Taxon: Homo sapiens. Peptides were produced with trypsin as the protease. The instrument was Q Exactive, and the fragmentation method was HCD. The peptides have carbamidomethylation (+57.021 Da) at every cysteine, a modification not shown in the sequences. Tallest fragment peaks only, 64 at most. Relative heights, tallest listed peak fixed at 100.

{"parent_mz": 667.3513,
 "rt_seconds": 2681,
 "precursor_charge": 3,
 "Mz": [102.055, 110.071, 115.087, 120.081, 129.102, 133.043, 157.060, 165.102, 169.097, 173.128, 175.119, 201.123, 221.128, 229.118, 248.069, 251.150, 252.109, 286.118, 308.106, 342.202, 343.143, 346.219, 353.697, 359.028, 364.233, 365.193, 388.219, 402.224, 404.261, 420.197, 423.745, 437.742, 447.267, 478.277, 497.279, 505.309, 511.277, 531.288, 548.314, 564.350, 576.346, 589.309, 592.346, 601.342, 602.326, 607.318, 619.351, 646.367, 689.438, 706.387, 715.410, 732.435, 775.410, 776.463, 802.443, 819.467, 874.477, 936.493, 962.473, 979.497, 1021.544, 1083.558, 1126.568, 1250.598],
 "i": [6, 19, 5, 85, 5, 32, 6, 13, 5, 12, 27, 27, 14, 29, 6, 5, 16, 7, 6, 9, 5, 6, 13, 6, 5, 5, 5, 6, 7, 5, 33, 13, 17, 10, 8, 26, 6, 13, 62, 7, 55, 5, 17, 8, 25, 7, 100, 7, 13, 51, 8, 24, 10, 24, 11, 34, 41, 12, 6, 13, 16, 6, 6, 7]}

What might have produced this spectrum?
- VELLHNPAFCSLATTK[Carbamyl]R | probable, 90%

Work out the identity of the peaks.
102.055 [immonium E]; 110.071 [immonium H]; 120.081 [immonium F]; 133.043 [immonium C(cam)]; 165.102 [y2-NH3 2+]; 169.097 [PA internal]; 175.119 [y1]; 201.123 [a2]; 229.118 [b2]; 248.069 [CS internal]; 251.150 [LH internal]; 252.109 [HN internal]; 308.106 [FC internal]; 342.202 [b3]; 346.219 [y2]; 353.697 [b6 2+]; 364.233 [LLH internal]; 365.193 [LHN internal]; 402.224 [b7 2+]; 420.197 [HNPA internal]; 437.742 [b8 2+]; 447.267 [y3]; 478.277 [LLHN internal]; 511.277 [b9 2+]; 531.288 [y4-NH3]; 548.314 [y4]; 564.350 [a5]; 592.346 [b5]; 601.342 [y5-H2O]; 602.326 [y5-NH3]; 619.351 [y5]; 706.387 [b6]; 715.410 [y6-NH3]; 732.435 [y6]; 802.443 [y7-NH3]; 819.467 [y7]; 874.477 [b8]; 962.473 [y8-NH3]; 979.497 [y8]; 1021.544 [b9]; 1126.568 [y9]; 1250.598 [b11-H2O]

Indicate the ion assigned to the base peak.
The ion y5 accounts for m/z 619.351: the last 5 residues (ATTKR), charge 1+.

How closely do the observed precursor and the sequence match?
Computed m/z 667.3509, giving +0.6 ppm error.

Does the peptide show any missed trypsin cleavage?
No site was missed.